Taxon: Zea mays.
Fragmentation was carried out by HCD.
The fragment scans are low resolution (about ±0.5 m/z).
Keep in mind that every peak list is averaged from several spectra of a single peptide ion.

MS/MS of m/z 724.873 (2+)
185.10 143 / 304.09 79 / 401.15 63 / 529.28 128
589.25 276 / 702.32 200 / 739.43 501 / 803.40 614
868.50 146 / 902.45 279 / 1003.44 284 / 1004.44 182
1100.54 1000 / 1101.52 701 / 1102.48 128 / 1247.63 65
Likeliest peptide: SNFPTVTIADIDR
Confidence in the match: 99%
PTMs: none; Chemical formula: C63H101N17O22; Backbone bonds with an ion: 7 of 12
Explained peaks: 185.10 [b2-NH3], 529.28 [b5-H2O], 589.25 [y5], 702.32 [y6], 803.40 [y7], 902.45 [y8], 1003.44 [y9], 1004.44 [y9 M+1], 1100.54 [y10], 1101.52 [y10 M+1], 1247.63 [y11]